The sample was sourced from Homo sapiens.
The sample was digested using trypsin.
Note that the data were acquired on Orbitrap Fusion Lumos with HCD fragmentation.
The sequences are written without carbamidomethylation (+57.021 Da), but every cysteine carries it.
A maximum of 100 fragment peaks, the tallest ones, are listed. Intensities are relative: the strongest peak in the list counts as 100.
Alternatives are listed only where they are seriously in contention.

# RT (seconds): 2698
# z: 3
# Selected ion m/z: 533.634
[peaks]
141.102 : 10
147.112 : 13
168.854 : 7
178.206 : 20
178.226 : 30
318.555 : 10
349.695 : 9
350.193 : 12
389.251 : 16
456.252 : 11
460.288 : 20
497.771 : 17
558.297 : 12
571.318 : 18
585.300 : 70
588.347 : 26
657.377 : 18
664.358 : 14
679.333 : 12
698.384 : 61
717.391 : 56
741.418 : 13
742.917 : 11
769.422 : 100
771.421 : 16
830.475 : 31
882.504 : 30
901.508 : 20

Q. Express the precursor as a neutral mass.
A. A neutral mass of 1597.880 Da follows from (m/z − 1.00728) × 3.

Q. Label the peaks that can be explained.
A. y(1) = 147.112, y(2) = 389.251, y(3) = 460.288, y(4) = 588.347, y(5) = 717.391, y(6) = 830.475, y(7) = 901.508, b(4) = 456.252, b(5) = 585.300, b(6) = 698.384, b(6) 2+ = 349.695, b(7) = 769.422, b(8) = 882.504, y(4)-NH3 = 571.318, y(5)-H2O 2+ = 350.193

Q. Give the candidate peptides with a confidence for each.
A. RVAEELALEQAK[+114.0429]K
Confidence in the match: 95%